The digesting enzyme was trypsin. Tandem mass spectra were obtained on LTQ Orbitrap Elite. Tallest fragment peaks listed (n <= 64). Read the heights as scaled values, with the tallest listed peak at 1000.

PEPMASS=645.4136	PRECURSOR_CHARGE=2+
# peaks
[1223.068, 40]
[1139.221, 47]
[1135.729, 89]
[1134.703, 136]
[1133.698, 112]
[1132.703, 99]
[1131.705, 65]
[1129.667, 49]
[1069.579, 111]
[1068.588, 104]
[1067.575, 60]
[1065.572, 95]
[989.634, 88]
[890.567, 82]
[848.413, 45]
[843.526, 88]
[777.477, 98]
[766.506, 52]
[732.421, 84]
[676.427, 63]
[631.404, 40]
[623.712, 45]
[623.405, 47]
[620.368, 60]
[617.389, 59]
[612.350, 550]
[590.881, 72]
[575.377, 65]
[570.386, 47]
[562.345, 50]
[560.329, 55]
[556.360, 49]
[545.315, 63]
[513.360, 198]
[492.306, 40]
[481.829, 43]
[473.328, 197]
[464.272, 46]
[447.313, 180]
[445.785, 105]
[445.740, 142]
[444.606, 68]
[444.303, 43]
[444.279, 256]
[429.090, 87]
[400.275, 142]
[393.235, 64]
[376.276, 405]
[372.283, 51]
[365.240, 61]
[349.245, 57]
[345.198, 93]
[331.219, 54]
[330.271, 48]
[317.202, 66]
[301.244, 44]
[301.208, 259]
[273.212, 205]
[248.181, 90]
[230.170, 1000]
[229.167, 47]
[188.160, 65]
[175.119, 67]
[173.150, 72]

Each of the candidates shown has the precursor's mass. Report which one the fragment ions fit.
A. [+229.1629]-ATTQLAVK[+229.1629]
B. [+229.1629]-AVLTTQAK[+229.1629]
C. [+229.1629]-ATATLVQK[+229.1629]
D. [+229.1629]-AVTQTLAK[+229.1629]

[+229.1629]-AVLTTQAK[+229.1629], choice B.

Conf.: near certain
Marked peaks: 376.276 [y1]; 301.208 [b1]; 273.212 [a1]; 513.360 [b3]; 447.313 [y2]; 400.275 [b2]; 445.785 [y6 2+]; 777.477 [y5]; 989.634 [y7]; 843.526 [b6]; 890.567 [y6]; 575.377 [y3]; 676.427 [y4]; 372.283 [a2]